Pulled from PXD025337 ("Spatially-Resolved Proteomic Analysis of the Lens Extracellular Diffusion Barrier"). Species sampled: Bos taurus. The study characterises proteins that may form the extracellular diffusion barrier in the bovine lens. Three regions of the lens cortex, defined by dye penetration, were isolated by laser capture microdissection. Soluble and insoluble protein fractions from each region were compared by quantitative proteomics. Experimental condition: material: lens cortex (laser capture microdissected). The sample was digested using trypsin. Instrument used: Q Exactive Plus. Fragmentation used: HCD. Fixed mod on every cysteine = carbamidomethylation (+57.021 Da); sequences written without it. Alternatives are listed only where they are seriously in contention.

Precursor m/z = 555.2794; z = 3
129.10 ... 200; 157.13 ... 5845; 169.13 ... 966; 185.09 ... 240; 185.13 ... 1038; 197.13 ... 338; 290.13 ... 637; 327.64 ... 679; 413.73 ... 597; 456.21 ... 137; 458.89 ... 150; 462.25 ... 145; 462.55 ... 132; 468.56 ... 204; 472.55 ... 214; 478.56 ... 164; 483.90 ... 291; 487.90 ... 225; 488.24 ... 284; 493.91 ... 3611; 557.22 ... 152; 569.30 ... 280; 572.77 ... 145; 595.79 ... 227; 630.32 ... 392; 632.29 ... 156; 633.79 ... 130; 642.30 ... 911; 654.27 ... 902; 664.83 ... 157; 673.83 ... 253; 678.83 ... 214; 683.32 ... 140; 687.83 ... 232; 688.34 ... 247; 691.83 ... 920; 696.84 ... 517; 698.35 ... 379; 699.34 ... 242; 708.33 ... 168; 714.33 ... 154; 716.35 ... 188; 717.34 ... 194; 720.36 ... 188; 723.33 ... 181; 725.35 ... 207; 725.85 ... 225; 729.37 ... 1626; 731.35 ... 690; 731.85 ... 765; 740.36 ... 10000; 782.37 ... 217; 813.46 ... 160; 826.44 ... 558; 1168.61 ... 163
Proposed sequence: unassigned